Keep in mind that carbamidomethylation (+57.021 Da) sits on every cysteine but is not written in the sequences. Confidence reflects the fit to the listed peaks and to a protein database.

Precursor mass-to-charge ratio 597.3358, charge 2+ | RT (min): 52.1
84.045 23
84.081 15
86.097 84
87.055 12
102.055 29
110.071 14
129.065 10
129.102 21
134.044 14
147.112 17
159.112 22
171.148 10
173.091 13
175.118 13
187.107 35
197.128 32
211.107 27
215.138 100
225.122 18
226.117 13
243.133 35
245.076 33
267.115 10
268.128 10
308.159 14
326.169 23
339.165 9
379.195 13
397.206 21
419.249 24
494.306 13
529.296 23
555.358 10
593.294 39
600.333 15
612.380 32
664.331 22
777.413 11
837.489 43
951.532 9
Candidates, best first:
1. EINPQGPIAVR [very high]
Formula: C52H88N16O16 | Bonds covered: 5 of 10 | Protein match: AU RNA binding protein/enoyl-CoA hydratase (AUH, A0A671Y2S1) | Observed mass: 1192.657 Da | Residues the ladder does not order: E1-I2, P4-Q5, P7-V10
Fragment annotation: 84.045 imm. E-18, 86.097 imm. L/I, 87.055 imm. N, 102.055 a1, 175.118 y1, 215.138 a2, 225.122 b2-18, 226.117 PQ internal, 243.133 b2, 339.165 b3-18, 419.249 y8^2, 555.358 y5, 612.380 y6, 837.489 y8, 951.532 y9

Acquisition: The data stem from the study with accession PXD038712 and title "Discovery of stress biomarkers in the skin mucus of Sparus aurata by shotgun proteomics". organism=Sparus aurata. Experimental condition: material: skin mucus; treatment: hypoxia. Proteolytic enzyme: trypsin. The data come from Q Exactive.